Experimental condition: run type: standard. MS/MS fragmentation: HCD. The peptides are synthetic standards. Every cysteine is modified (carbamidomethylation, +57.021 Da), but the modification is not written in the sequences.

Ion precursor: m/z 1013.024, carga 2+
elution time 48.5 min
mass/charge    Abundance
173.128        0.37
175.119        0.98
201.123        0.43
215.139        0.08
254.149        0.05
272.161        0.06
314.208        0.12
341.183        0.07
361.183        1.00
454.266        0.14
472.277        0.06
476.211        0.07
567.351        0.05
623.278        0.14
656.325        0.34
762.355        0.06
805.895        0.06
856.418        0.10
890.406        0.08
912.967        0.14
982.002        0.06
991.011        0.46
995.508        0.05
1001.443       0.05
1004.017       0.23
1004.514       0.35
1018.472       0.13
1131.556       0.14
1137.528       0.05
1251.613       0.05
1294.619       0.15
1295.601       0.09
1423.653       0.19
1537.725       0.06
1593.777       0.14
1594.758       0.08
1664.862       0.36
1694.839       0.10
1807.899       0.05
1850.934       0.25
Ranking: {"TVLTGIEYLQQRFDADR": 0.99}
Formula: C89H141N25O29
Share of listed intensity explained: 85%
Bond coverage: 9 of 16
Precursor neutral mass: 2024.033 Da
Residues whose order the peaks leave open: T1-V2, I6-E7, Y8-R12, A15-D16
Peak assignments: a2 (173.128); y1 (175.119); b2 (201.123); internal LT (215.139); internal LTG-18 (254.149); internal LTG (272.161); b3 (314.208); y3 (361.183); b5-18 (454.266); b5 (472.277); y4 (476.211); b6-18 (567.351); y5 (623.278); y10^2+ (656.325); y6-17 (762.355); y13^2+ (805.895); y14^2+ (856.418); y7-17 (890.406); y15^2+ (912.967); precursor-18^2+ (1004.017); precursor-17^2+ (1004.514); y8-17 (1018.472); y9-17 (1131.556); y10-17 (1294.619); y11-17 (1423.653); y13-17 (1593.777); b14 (1664.862); y15-17 (1807.899); b16 (1850.934)